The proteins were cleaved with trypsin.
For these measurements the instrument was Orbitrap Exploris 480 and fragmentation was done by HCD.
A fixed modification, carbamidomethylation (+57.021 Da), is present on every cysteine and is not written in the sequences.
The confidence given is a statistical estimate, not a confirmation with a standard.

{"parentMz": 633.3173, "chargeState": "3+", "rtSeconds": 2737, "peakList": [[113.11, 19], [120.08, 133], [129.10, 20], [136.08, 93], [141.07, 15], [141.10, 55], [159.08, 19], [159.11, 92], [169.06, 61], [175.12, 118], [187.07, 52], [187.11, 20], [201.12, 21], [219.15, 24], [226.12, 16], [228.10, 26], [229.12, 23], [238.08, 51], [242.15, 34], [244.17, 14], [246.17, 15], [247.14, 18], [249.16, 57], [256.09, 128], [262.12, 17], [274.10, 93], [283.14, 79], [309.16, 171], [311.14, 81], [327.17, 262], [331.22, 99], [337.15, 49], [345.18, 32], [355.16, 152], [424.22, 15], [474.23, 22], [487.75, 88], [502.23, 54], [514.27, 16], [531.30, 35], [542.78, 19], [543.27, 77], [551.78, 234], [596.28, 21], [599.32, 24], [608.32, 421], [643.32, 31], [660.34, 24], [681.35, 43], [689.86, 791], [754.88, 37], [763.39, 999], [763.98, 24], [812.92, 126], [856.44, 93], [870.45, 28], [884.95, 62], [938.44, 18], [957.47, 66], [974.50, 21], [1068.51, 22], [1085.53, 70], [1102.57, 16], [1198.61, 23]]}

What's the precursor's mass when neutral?
The m/z less the proton mass (1.00728), all multiplied by 3, is 1896.930 Da.

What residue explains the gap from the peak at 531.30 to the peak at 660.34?
The residue matching the gap of 129.04 is glutamate (E), residue mass 129.04.

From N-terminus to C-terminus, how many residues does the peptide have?
Residue count: 16.

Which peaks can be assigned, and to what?
175.12 -> y1 | 331.22 -> y2 | 531.30 -> y4 | 660.34 -> y5 | 974.50 -> y8 | 487.75 -> y8++ | 1102.57 -> y9 | 551.78 -> y9++ | 608.32 -> y10++ | 689.86 -> y11++ | 763.39 -> y12++ | 812.92 -> y13++ | 856.44 -> y14++ | 884.95 -> y15++ | 187.07 -> b2 | 274.10 -> b3 | 514.27 -> y4-NH3 | 643.32 -> y5-NH3 | 870.45 -> y7-NH3 | 957.47 -> y8-NH3 | 1085.53 -> y9-NH3 | 542.78 -> y9-H2O++ | 543.27 -> y9-NH3++ | 1198.61 -> y10-NH3 | 599.32 -> y10-H2O++ | 681.35 -> y11-NH3++ | 754.88 -> y12-NH3++ | 169.06 -> b2-H2O | 256.09 -> b3-H2O | 355.16 -> b4-H2O | 502.23 -> b5-H2O | 159.08 -> a2 | 159.11 -> int SV-CO | 187.11 -> int SV | 219.15 -> int VF-CO | 242.15 -> int IQ | 247.14 -> int VF | 283.14 -> int FY-CO | 311.14 -> int FY | 424.22 -> int FYI | 120.08 -> immonium F | 136.08 -> immonium Y

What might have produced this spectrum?
EGSVFYIQSNLEAERR, very high, 99%

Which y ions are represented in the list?
y1, y2, y4, y5, y8, y9, y10, y11, y12, y13, y14 and y15.

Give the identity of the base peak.
The m/z 763.39 peak is y12++, meaning the last 12 residues (FYIQSNLEAERR), charge 2+.

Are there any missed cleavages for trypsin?
1 left uncut: after R15.

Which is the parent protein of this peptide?
Cupin type-1 domain-containing protein (LOC100813415, I1LHP6, Glycine max), residues 129 to 144; number of other genes with the same peptide: 1.